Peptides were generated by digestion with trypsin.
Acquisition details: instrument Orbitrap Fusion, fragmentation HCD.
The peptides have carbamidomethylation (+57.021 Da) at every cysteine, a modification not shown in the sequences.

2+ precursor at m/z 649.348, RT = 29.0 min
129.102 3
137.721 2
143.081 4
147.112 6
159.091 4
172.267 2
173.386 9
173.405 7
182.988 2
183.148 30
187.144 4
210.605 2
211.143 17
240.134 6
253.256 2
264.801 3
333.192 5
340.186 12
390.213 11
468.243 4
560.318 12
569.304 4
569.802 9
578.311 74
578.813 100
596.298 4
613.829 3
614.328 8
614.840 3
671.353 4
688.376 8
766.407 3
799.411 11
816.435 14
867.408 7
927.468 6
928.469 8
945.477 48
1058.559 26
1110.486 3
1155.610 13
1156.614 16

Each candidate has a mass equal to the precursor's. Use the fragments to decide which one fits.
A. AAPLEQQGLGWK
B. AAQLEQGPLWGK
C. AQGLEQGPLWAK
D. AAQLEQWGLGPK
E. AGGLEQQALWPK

A, sequence AAPLEQQGLGWK.

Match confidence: 99%
Assigned peaks:
ion	m/z
y1	147.112
y2	333.192
y3	390.213
y5	560.318
y6	688.376
y7	816.435
y8	945.477
y9	1058.559
y10	1155.610
y10(2+)	578.311
y11(2+)	613.829
b2	143.081
b3	240.134
y1-H2O	129.102
y6-NH3	671.353
y7-NH3	799.411
y8-H2O	927.468
y10-H2O(2+)	569.304
y10-NH3(2+)	569.802
int PL-CO	183.148
int PL	211.143
int PLE	340.186
int PLEQ	468.243
immonium W	159.091
y10(2+) M+1	578.813
y10 M+1	1156.614